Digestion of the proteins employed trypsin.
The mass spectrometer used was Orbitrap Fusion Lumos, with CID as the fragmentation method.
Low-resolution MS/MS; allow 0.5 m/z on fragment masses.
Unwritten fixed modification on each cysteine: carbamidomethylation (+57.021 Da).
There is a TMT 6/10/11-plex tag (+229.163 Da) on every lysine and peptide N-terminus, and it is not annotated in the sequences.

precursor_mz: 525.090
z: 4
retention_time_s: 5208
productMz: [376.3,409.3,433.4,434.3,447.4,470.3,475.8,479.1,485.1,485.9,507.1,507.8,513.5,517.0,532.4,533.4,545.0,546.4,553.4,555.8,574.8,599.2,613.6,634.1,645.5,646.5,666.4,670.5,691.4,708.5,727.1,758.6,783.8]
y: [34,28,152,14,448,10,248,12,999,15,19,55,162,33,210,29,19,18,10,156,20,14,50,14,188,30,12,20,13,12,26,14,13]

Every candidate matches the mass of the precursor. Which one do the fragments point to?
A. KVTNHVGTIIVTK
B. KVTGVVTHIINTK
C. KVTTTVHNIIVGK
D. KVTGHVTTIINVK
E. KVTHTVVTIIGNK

Candidate C: KVTTTVHNIIVGK. b and y ion matches: 5 for A, 3 for B, 15 for C, 3 for D and 3 for E.

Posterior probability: 99%
Marked peaks:
  376.3 y1
  433.4 y2
  434.3 y2 iso1
  447.4 b8^3
  485.1 b9^3
  532.4 y3
  533.4 y3 iso1
  555.8 b11^3
  613.6 b7^2
  645.5 y4
  646.5 y4 iso1
  727.1 b9^2